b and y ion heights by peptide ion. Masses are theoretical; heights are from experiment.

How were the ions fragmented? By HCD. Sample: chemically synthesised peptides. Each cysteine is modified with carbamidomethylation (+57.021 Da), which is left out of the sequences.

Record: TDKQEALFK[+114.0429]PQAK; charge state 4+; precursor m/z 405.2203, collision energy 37
  147.113, 14 (y1)
  173.092, 2 (b3++)
  217.082, 5 (b2)
  218.150, 22 (y2)
  222.134, 5 (y4++)
  301.643, 2 (b5++)
  343.203, 2 (y5++)
  345.177, 3 (b3)
  346.208, 10 (y3)
  416.737, 2 (y6++)
  443.261, 100 (y4)
  473.235, 11 (b4)
  602.278, 7 (b5)
  673.315, 7 (b6)
  685.399, 7 (y5)
  786.399, 2 (b7)
  832.468, 3 (y6)

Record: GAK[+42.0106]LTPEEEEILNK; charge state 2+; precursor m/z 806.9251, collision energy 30
  129.066, 3 (b2)
  147.113, 3 (y1)
  261.156, 7 (y2)
  299.171, 100 (b3)
  374.240, 10 (y3)
  412.255, 12 (b4)
  487.324, 6 (y4)
  513.303, 17 (b5)
  550.777, 3 (y9++)
  601.301, 2 (y10++)
  616.366, 5 (y5)
  745.409, 3 (y6)
  874.452, 4 (y7)
  1003.494, 3 (y8)
  1100.547, 89 (y9)
  1201.595, 44 (y10)
  1314.679, 21 (y11)

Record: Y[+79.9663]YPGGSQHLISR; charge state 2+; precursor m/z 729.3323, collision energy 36
  175.119, 8 (y1)
  262.151, 13 (y2)
  375.235, 14 (y3)
  407.100, 3 (b2)
  420.738, 2 (y7++)
  449.249, 9 (y8++)
  477.759, 21 (y9++)
  488.319, 16 (y4)
  526.286, 100 (y10++)
  607.817, 4 (y11++)
  625.378, 22 (y5)
  753.437, 7 (y6)
  840.469, 7 (y7)
  897.490, 14 (y8)
  954.512, 37 (y9)
  1051.564, 44 (y10)

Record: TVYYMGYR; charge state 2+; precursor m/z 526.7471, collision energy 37
  175.119, 19 (y1)
  201.123, 26 (b2)
  338.182, 2 (y2)
  364.187, 2 (b3)
  395.204, 11 (y3)
  526.244, 36 (y4)
  527.250, 14 (b4)
  689.308, 37 (y5)
  852.371, 100 (y6)
  951.439, 2 (y7)

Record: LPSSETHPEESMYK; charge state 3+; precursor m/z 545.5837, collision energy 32
  147.113, 18 (y1)
  211.144, 9 (b2)
  310.176, 15 (y2)
  441.217, 3 (y3)
  442.197, 41 (y7++)
  510.726, 8 (y8++)
  528.249, 8 (y4)
  561.250, 9 (y9++)
  625.772, 4 (y10++)
  657.291, 6 (y5)
  669.288, 30 (y11++)
  712.804, 100 (y12++)
  761.330, 59 (y13++)
  786.334, 6 (y6)
  883.387, 58 (y7)
  1020.445, 6 (y8)
  1121.493, 5 (y9)
  1250.536, 1 (y10)
  1424.600, 1 (y12)

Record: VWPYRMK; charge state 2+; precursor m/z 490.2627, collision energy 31
  286.155, 14 (b2)
  347.689, 25 (y5++)
  434.254, 2 (y3)
  440.729, 4 (y6++)
  597.318, 5 (y4)
  694.370, 100 (y5)
  880.450, 1 (y6)

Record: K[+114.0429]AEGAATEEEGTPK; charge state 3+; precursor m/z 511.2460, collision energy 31
  147.113, 5 (y1)
  244.166, 72 (y2)
  314.182, 8 (b2)
  321.664, 3 (b6++)
  345.213, 7 (y3)
  372.188, 11 (b7++)
  402.235, 22 (y4)
  436.709, 13 (b8++)
  443.225, 8 (b3)
  445.709, 12 (y8++)
  500.246, 10 (b4)
  501.230, 5 (b9++)
  531.277, 40 (y5)
  571.283, 52 (b5)
  642.321, 100 (b6)
  660.320, 93 (y6)
  743.368, 21 (b7)
  789.362, 58 (y7)
  872.411, 15 (b8)
  890.410, 27 (y8)
  961.447, 4 (y9)
  1001.453, 5 (b9)

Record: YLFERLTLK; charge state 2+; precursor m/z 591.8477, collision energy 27
  147.113, 30 (y1)
  260.197, 14 (y2)
  277.155, 31 (b2)
  361.245, 4 (y3)
  424.223, 4 (b3)
  453.774, 25 (y7++)
  462.253, 5 (b7++)
  474.329, 3 (y4)
  510.316, 24 (y8++)
  553.266, 3 (b4)
  630.430, 11 (y5)
  709.367, 4 (b5)
  759.472, 16 (y6)
  822.451, 7 (b6)
  906.541, 100 (y7)
  923.499, 29 (b7)
  1019.625, 16 (y8)
  1036.583, 52 (b8)

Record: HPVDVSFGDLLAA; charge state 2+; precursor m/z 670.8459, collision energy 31
  161.092, 21 (y2)
  235.119, 5 (b2)
  274.176, 5 (y3)
  334.187, 2 (b3)
  391.695, 3 (b7++)
  420.206, 7 (b8++)
  449.214, 3 (b4)
  477.719, 19 (b9++)
  534.261, 16 (b10++)
  548.283, 12 (b5)
  590.803, 3 (b11++)
  626.322, 1 (b12++)
  635.315, 14 (b6)
  782.383, 5 (b7)
  839.405, 4 (b8)
  954.432, 100 (b9)
  1067.516, 91 (b10)
  1180.600, 13 (b11)

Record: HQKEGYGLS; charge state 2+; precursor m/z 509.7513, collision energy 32
  106.050, 13 (y1)
  110.071, 100 (imm(H))
  219.134, 18 (y2)
  266.125, 49 (b2)
  372.177, 7 (b6++)
  394.220, 8 (b3)
  400.688, 17 (b7++)
  457.230, 33 (b8++)
  523.262, 8 (b4)
  580.284, 13 (b5)
  743.347, 17 (b6)
  753.378, 25 (y7)
  800.369, 51 (b7)
  881.436, 20 (y8)
  913.453, 6 (b8)

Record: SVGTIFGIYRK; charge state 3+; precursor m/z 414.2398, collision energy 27
  147.113, 2 (y1)
  187.108, 21 (b2)
  244.129, 1 (b3)
  303.214, 2 (y2)
  318.695, 2 (y5++)
  392.229, 27 (y6++)
  448.771, 19 (y7++)
  466.277, 15 (y3)
  499.295, 5 (y8++)
  527.806, 100 (y9++)
  577.340, 4 (y10++)
  579.361, 8 (y4)
  636.383, 66 (y5)
  783.451, 72 (y6)
  896.535, 9 (y7)

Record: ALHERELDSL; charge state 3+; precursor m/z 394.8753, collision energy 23
  110.071, 3 (imm(H))
  132.102, 22 (y1)
  185.128, 3 (b2)
  219.134, 5 (y2)
  304.169, 1 (b5++)
  322.187, 6 (b3)
  368.690, 5 (b6++)
  425.233, 6 (b7++)
  447.245, 1 (y4)
  482.746, 79 (b8++)
  499.749, 2 (y8++)
  526.262, 100 (b9++)
  736.374, 2 (b6)
  964.485, 6 (b8)